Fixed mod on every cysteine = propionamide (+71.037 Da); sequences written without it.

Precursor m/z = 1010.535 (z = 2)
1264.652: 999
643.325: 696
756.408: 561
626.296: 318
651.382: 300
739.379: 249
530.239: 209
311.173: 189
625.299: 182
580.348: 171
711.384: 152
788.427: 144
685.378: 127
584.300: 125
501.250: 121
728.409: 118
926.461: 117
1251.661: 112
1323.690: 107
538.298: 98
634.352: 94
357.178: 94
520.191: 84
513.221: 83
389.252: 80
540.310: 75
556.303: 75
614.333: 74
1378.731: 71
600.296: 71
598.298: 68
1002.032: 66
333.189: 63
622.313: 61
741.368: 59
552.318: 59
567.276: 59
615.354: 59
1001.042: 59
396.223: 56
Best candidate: AACVNLIPQITSIYEWK
Confidence in the match: very likely
Monoisotopic mass: 2019.0499 Da
Share of listed intensity explained: 60%
Bonds covered: 7 of 16
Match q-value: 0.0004
Protein's organism: Homo sapiens
Residues whose order the peaks leave open: A1-N5, Q9-I10, T11-I13, Y14-E15, W16-K17
Peak annotations:
1264.652: 999 "y10+"
643.325: 696 "b6+"
756.408: 561 "b7+"
626.296: 318 "b6-NH3+"
651.382: 300 "unassigned"
739.379: 249 "b7-NH3+"
530.239: 209 "b5+"
311.173: 189 "unassigned"
625.299: 182 "y4+"
580.348: 171 "unassigned"
711.384: 152 "unassigned"
788.427: 144 "unassigned"
685.378: 127 "unassigned"
584.300: 125 "y9++"
501.250: 121 "internal-CVNL"
728.409: 118 "a7+"
926.461: 117 "y7+"
1251.661: 112 "unassigned"
1323.690: 107 "unassigned"
538.298: 98 "unassigned"
634.352: 94 "unassigned"
357.178: 94 "unassigned"
520.191: 84 "unassigned"
513.221: 83 "unassigned"
389.252: 80 "unassigned"
540.310: 75 "unassigned"
556.303: 75 "unassigned"
614.333: 74 "unassigned"
1378.731: 71 "b13-NH3+"
600.296: 71 "unassigned"
598.298: 68 "unassigned"
1002.032: 66 "precursor-NH3++"
333.189: 63 "y2+"
622.313: 61 "unassigned"
741.368: 59 "unassigned"
552.318: 59 "unassigned"
567.276: 59 "unassigned"
615.354: 59 "unassigned"
1001.042: 59 "unassigned"
396.223: 56 "unassigned"

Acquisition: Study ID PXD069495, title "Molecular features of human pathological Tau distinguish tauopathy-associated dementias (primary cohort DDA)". In terms of species, the sample is from Homo sapiens. Experimental condition: material: cerebral cortex; clinical group: chronic traumatic encephalopathy; extract: sarkosyl-insoluble fraction. Digestion protease: trypsin. For these measurements the instrument was timsTOF Pro.